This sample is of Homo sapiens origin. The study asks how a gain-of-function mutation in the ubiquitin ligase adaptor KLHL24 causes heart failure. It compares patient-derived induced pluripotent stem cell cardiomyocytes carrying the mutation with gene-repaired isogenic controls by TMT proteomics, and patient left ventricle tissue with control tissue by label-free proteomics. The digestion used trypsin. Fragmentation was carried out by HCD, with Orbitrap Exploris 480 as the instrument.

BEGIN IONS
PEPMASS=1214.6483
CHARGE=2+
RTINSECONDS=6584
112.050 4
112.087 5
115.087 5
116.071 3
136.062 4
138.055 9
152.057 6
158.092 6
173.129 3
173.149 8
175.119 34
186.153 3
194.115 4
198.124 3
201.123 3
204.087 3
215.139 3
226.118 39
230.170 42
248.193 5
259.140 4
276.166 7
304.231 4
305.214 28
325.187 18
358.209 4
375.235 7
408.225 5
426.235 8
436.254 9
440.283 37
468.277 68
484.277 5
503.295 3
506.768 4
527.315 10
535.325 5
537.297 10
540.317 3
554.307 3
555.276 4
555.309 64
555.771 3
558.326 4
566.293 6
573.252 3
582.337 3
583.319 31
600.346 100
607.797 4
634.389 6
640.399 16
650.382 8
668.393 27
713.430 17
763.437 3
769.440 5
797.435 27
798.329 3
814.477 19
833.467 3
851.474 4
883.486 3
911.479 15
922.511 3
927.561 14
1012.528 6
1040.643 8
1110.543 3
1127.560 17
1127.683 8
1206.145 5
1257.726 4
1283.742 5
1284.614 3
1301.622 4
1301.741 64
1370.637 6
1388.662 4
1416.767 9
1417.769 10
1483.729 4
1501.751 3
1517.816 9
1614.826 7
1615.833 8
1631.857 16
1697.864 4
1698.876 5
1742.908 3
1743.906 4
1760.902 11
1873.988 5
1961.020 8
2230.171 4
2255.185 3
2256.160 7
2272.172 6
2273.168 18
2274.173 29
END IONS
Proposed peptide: (tmtpro)-YSIENTDSSSLLTIPQVTR
Posterior probability: 99%
Calculated mass: 2427.2818 Da
Precursor mass error: +0.1 ppm
Intensity explained: 77%
Backbone bonds with an ion: 17 of 18
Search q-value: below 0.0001
Protein match: Titin (TTN, Q8WZ42)
Residues: 28245-28263
Taxon: Homo sapiens
Ion assignments:
* 600.346 = y5
* 468.277 = b1
* 1301.741 = y12
* 555.309 = b2
* 226.118 = int(PQ)
* 440.283 = a1
* 175.119 = y1
* 583.319 = y5-NH3
* 305.214 = whole tag
* 797.435 = b4
* 668.393 = b3
* 814.477 = y7
* 325.187 = int(PQV)
* 1127.560 = b7
* 713.430 = y6
* 640.399 = a3
* 1631.857 = y15
* 911.479 = b5
* 927.561 = y8
* 1760.902 = y16
* 527.315 = a2
* 537.297 = b2-H2O
* 1417.769 = y13 isotope
* 1416.767 = y13
* 1517.816 = y14
* 1615.833 = b12 isotope
* 426.235 = int(PQVT)
* 1040.643 = y9
* 1961.020 = y18
* 650.382 = b3-H2O
* 1127.683 = y10
* 276.166 = y2
* 1614.826 = b12
* 375.235 = y3
* 1012.528 = b6
* 1370.637 = b10-H2O
* 158.092 = y1-NH3
* 769.440 = a4
* 112.087 = R-NH3 immonium
* 1206.145 = precursor-NH3++
* 1873.988 = y17
* 1283.742 = y12-H2O
* 1698.876 = b13-H2O isotope
* 1388.662 = b10
* 1301.622 = b9
* 259.140 = y2-NH3
* 358.209 = y3-NH3
* 1483.729 = b11-H2O
* 1697.864 = b13-H2O
* 503.295 = y4
* 215.139 = int(LT)
* 198.124 = int(PQ-CO)
* 173.129 = int(SI-CO)
* 883.486 = a5
* 201.123 = int(SI)
* 582.337 = y5-H2O